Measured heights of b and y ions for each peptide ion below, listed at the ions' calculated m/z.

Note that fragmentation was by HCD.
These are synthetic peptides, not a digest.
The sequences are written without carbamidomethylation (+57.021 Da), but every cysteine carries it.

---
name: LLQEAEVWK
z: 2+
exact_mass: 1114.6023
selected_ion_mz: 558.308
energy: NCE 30
mz_values: [147.113, 227.175, 333.192, 355.234, 432.261, 445.224, 501.766, 561.303, 632.340, 684.356, 761.383, 889.441, 1002.525]
intensity_values: [5068, 6685, 3672, 1315, 2150, 3389, 2407, 1667, 2944, 699, 6357, 10000, 1956]
annotation: ["y1", "b2", "y2", "b3", "y3", "y7²⁺", "y8²⁺", "y4", "y5", "b6", "y6", "y7", "y8"]

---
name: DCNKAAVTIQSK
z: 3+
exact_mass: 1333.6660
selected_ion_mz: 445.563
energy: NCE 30
mz_values: [147.113, 234.145, 238.147, 276.065, 288.671, 295.124, 330.642, 338.205, 362.203, 390.108, 430.700, 473.290, 475.287, 518.203, 576.335, 589.240, 610.327, 660.277, 675.404, 746.441, 759.345, 817.478, 860.393]
intensity_values: [1526, 2803, 126, 1428, 589, 375, 530, 297, 3479, 504, 86, 114, 3835, 1152, 10000, 2700, 285, 6641, 2135, 1133, 733, 764, 130]
annotation: ["y1", "y2", "y4²⁺", "b2", "y5²⁺", "b5²⁺", "b6²⁺", "y6²⁺", "y3", "b3", "b8²⁺", "y9²⁺", "y4", "b4", "y5", "b5", "y11²⁺", "b6", "y6", "y7", "b7", "y8", "b8"]

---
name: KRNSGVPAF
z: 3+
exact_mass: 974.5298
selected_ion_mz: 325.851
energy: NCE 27
mz_values: [166.086, 237.123, 272.154, 321.688, 370.214, 405.733, 486.278, 543.300, 642.368]
intensity_values: [10000, 386, 560, 6323, 2411, 1389, 233, 1234, 4851]
annotation: ["y1", "y2", "b5²⁺", "b6²⁺", "b7²⁺", "b8²⁺", "b4", "b5", "b6"]

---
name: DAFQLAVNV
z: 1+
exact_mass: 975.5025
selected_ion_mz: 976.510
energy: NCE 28
mz_values: [187.071, 232.129, 331.198, 334.140, 462.198, 515.319, 575.282, 646.320, 745.388]
intensity_values: [410, 1133, 518, 2769, 6230, 581, 6895, 10000, 3120]
annotation: ["b2", "y2", "y3", "b3", "b4", "y5", "b5", "b6", "b7"]

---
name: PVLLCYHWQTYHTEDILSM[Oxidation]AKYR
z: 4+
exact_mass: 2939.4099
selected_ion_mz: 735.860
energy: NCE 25
mz_values: [175.119, 197.128, 310.213, 338.182, 386.195, 423.297, 442.228, 442.737, 466.277, 499.279, 535.268, 537.314, 599.297, 610.287, 621.313, 648.630, 671.837, 684.350, 686.663, 724.019, 731.353, 732.349, 740.367, 746.391, 771.382, 786.704, 821.898, 840.047, 872.422, 877.742, 883.449, 884.466, 915.437, 936.451, 948.460, 972.441, 1029.491]
intensity_values: [443, 5420, 2632, 356, 565, 585, 430, 502, 368, 1030, 311, 583, 487, 315, 268, 1006, 921, 647, 1124, 715, 2827, 3132, 1138, 364, 1403, 745, 424, 2206, 1194, 4097, 687, 1032, 10000, 622, 1857, 682, 1119]
annotation: ["y1", "b2", "b3", "y2", "y6²⁺", "b4", "b7²⁺", "y7²⁺", "y3", "y8²⁺", "b8²⁺", "y4", "b9²⁺", "b14³⁺", "y10²⁺", "b15³⁺", "y11²⁺", "y5", "y16³⁺", "b17³⁺", "b11²⁺", "y17³⁺", "y12²⁺", "b6", "y6", "y18³⁺", "y13²⁺", "y19³⁺", "y14²⁺", "y20³⁺", "b7", "y7", "y21³⁺", "y15²⁺", "y22³⁺", "b15²⁺", "y16²⁺"]

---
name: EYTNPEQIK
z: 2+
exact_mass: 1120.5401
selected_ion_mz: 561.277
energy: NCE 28
mz_values: [147.113, 260.197, 293.113, 307.679, 364.701, 388.255, 394.161, 415.224, 496.756, 508.204, 517.298, 614.351, 728.394, 829.441, 992.505]
intensity_values: [773, 541, 933, 685, 295, 592, 185, 158, 39, 42, 448, 10000, 2230, 3479, 155]
annotation: ["y1", "y2", "b2", "y5²⁺", "y6²⁺", "y3", "b3", "y7²⁺", "y8²⁺", "b4", "y4", "y5", "y6", "y7", "y8"]

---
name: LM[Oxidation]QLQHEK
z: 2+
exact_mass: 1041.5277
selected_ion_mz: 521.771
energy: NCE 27
mz_values: [147.113, 261.127, 413.214, 465.229, 541.273, 654.357, 782.416]
intensity_values: [3694, 6611, 3811, 10000, 4578, 5298, 8809]
annotation: ["y1", "b2", "y3", "y7²⁺", "y4", "y5", "y6"]

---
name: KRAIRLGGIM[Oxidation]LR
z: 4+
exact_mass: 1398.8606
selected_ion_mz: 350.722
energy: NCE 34
mz_values: [175.119, 284.856, 288.203, 313.216, 331.686, 398.269, 426.780, 435.238, 469.325, 483.322, 548.323]
intensity_values: [10000, 140, 5293, 1600, 541, 473, 9756, 1792, 6694, 1434, 155]
annotation: ["y1", "b8³⁺", "y2", "b5²⁺", "y6²⁺", "b7²⁺", "b8²⁺", "y3", "b4", "b9²⁺", "y4"]

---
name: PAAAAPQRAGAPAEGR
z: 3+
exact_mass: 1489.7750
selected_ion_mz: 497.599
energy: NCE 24
mz_values: [169.097, 232.140, 240.134, 311.171, 382.208, 382.214, 481.762, 529.273, 555.294, 590.813, 626.331, 630.328, 661.850, 697.368]
intensity_values: [2859, 778, 1171, 996, 1136, 1136, 527, 431, 4031, 2710, 3274, 454, 10000, 5059]
annotation: ["b2", "y2", "b3", "b4", "b5", "b8²⁺", "b11²⁺", "y5", "y11²⁺", "y12²⁺", "y13²⁺", "b14²⁺", "y14²⁺", "y15²⁺"]

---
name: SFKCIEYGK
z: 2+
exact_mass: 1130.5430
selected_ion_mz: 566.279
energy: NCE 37
mz_values: [147.113, 204.134, 235.108, 363.203, 367.198, 449.229, 496.240, 522.763, 523.233, 609.324, 636.317, 765.360, 769.355, 897.450, 928.423, 1044.518]
intensity_values: [3733, 8130, 1233, 468, 9756, 3782, 4646, 978, 2866, 3499, 862, 748, 10000, 5386, 116, 197]
annotation: ["y1", "y2", "b2", "b3", "y3", "y7²⁺", "y4", "y8²⁺", "b4", "y5", "b5", "b6", "y6", "y7", "b7", "y8"]

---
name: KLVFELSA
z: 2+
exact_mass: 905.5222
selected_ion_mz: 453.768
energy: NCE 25
mz_values: [177.087, 242.186, 290.171, 309.186, 341.255, 365.729, 409.245, 419.214, 488.323, 566.282, 617.366, 665.350, 730.450, 817.482]
intensity_values: [8862, 370, 944, 332, 1598, 311, 1198, 285, 973, 390, 5518, 63, 10000, 3210]
annotation: ["y2", "b2", "y3", "b5²⁺", "b3", "b6²⁺", "b7²⁺", "y4", "b4", "y5", "b5", "y6", "b6", "b7"]